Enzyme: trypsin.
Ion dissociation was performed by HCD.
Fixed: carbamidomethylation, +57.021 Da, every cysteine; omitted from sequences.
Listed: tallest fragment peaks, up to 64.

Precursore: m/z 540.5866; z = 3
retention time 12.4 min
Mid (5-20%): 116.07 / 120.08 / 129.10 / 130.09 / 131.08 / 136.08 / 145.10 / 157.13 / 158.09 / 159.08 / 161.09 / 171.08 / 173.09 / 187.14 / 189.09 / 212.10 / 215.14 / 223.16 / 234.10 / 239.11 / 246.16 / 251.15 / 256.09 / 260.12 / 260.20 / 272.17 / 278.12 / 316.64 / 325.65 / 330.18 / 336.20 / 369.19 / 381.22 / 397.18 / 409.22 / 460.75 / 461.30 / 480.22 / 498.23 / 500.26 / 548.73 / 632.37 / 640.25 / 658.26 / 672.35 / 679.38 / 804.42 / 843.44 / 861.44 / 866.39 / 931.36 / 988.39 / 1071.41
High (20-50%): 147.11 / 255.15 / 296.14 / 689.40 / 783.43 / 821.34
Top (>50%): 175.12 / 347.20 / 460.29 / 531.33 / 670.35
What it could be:
  TSAHTCTGDGTALTAR (prob. 99%)
Modified residues: only the fixed ones
Elemental formula: C63H106N22O26S
Matched intensity: 61%
Bond coverage: 13 of 15
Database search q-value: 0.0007
Precursor neutral mass: 1618.738 Da
Ions assigned:
int. SA-CO	131.08
int. TA-CO	145.10
y1-NH3	158.09
int. SA	159.08
a2	161.09
b2-H2O	171.08
int. TA	173.09
y1	175.12
int. LT-CO	187.14
b2	189.09
int. LT	215.14
int. HT	239.11
y2	246.16
int. SAH-H2O	278.12
int. SAH	296.14
y3-NH3	330.18
y7-H2O^2	336.20
y3	347.20
b4	397.18
y4	460.29
b5-H2O	480.22
b5	498.23
y5	531.33
y6	632.37
b6-H2O	640.25
b6	658.26
y7	689.40
y8	804.42
y9-H2O	843.44
y9	861.44
b9	931.36
b10	988.39
b11-H2O	1071.41